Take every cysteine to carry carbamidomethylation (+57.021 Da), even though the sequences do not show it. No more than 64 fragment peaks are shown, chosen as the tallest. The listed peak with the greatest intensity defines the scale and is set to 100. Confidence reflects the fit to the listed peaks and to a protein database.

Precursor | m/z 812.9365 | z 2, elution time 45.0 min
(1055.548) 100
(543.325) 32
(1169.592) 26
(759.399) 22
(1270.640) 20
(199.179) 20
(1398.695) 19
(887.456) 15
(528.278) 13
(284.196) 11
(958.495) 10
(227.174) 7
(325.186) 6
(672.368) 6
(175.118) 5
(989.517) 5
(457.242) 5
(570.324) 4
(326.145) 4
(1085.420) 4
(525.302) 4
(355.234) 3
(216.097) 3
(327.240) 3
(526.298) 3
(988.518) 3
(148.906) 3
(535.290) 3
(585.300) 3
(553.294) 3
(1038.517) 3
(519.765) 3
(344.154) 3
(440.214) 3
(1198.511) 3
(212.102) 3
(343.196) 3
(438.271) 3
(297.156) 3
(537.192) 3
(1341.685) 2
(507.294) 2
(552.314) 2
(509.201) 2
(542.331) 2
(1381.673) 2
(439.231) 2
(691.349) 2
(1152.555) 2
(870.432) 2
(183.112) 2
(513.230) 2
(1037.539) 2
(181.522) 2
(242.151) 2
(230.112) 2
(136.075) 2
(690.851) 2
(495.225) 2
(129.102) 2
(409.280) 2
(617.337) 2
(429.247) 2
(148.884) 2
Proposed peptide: IIGATNPAQSEPGTIR
How sure: 99%
Competing matches: none found
Mods: none
Precursor mass error: +0.3 ppm
Bond coverage: 11 of 15
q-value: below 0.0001
Fragment matches: y1 (175.118) | a2 (199.179) | NP internal (212.102) | TN internal (216.097) | b2 (227.174) | GAT internal (230.112) | IGA internal (242.151) | b3 (284.196) | PAQ internal (297.156) | a4 (327.240) | IGAT internal (343.196) | GATN internal (344.154) | b4 (355.234) | y4-NH3 (429.247) | b5-H2O (438.271) | PAQSE internal (513.230) | y10-NH3(2+) (519.765) | y5-NH3 (526.298) | y10(2+) (528.278) | a6 (542.331) | y5 (543.325) | b6-H2O (552.314) | b6-NH3 (553.294) | b6 (570.324) | y11(2+) (585.300) | y6 (672.368) | y14-H2O(2+) (690.851) | y14-H2O(2+) 13C (691.349) | y7 (759.399) | y8-NH3 (870.432) | y8 (887.456) | y9 (958.495) | y10-H2O (1037.539) | y10-NH3 (1038.517) | y10 (1055.548) | y11-NH3 (1152.555) | y11 (1169.592) | y12 (1270.640) | y13 (1341.685) | y14-NH3 (1381.673) | y14 (1398.695)

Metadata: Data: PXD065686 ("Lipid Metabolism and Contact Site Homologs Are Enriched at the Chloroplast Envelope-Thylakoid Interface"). Source organism: Lathyrus oleraceus. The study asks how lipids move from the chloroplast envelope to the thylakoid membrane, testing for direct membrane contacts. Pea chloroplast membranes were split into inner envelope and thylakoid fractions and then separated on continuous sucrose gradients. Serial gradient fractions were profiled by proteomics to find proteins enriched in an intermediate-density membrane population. Proteolytic enzyme: trypsin. Mass spectrometer used: Orbitrap Eclipse.